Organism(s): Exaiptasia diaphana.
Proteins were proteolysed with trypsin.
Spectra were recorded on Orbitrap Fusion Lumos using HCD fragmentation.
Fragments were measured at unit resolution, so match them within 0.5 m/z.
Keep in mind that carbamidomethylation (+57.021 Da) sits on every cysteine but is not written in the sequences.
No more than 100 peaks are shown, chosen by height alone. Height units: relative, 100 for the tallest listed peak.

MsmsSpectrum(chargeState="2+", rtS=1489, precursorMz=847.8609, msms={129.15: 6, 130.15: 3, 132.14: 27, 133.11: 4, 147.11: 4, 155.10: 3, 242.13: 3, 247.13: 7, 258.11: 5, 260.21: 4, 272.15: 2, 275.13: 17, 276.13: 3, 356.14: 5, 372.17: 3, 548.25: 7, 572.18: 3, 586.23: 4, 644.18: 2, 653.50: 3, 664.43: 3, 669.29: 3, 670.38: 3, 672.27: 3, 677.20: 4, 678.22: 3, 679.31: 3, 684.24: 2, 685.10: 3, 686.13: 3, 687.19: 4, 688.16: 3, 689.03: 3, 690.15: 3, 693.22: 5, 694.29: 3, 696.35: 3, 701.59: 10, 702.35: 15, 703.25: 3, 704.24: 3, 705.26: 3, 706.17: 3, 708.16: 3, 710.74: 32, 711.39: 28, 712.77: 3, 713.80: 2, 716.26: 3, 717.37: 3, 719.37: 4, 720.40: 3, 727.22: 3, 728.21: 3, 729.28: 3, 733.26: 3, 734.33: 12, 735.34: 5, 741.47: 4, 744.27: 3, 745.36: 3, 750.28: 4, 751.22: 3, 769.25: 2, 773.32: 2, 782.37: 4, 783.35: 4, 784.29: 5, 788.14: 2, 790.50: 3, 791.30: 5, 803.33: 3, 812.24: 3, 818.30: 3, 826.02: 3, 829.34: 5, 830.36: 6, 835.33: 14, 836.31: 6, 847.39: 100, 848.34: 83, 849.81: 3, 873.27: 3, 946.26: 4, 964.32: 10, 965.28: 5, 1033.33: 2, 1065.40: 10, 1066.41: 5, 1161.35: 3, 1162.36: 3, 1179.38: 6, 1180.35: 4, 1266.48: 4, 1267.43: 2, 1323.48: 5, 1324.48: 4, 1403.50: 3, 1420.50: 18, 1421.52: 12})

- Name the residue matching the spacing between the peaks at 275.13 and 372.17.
  The observed gap, 97.04, agrees with the residue mass of proline (P), 97.05.

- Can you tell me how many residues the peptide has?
  Number of residues: 15.

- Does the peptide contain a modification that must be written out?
  No modification to report.

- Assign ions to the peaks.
    147.11 y1 +K
  260.21 y2 +L
  548.25 y4 +CQ
  677.20 y5 +E
  734.33 y6 +G
  835.33 y7 +T
  964.32 y8 +E
  1065.40 y9 +T
  1179.38 y10 +N
  1266.48 y11 +S
  1323.48 y12 +G
  1420.50 y13 +P
  710.74 y13²⁺
  275.13 b2 +NC
  372.17 b3 +P
  242.13 y2-H2O
  716.26 y6-H2O
  818.30 y7-NH3
  1403.50 y13-NH3
  735.34 y6 13C
  836.31 y7 13C
  965.28 y8 13C
  1066.41 y9 13C
  1180.35 y10 13C
  1267.43 y11 13C
  1324.48 y12 13C
  1421.52 y13 13C

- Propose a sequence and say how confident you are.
  1. NCPGSNTETGECQLK	99%